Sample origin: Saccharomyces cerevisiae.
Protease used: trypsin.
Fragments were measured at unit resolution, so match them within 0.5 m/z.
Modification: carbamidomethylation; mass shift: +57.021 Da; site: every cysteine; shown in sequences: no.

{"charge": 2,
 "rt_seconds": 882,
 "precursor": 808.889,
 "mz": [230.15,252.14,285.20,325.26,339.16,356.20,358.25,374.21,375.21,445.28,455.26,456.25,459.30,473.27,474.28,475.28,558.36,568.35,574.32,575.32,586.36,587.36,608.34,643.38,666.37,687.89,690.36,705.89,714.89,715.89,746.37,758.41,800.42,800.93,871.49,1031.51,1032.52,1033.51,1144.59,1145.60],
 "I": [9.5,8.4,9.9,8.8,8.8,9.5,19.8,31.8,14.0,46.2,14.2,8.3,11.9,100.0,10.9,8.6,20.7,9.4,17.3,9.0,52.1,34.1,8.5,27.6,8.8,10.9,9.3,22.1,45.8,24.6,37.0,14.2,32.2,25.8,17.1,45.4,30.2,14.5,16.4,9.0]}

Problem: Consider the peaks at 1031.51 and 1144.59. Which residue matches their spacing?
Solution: The gap comes to 113.08. The residue that fits is leucine or isoleucine (L/I), residue mass 113.08.

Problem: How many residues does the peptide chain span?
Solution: A total of 16 residues.

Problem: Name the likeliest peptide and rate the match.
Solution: STQGVLGDIGDDTPNK
Reliability: 0.99

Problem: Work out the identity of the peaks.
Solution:
b5	473.27
b6	586.36
a5	445.28
y14²⁺	714.89
y10	1031.51
y7	746.37
b4	374.21
y10 M+1	1032.52
b7	643.38
y14-H2O²⁺	705.89
a6	558.36
y3	358.25
y5	574.32
b9	871.49
y11	1144.59
b8	758.41
b5-H2O	455.26
y4	459.30
b5 M+1	474.28
b4-H2O	356.20
b6-H2O	568.35
y11 M+1	1145.60

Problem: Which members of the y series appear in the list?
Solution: y3, y4, y5, y7, y10, y11 and y14.

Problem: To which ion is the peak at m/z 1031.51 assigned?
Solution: Identity of m/z 1031.51: y10 - the last 10 residues (GDIGDDTPNK), charge 1+.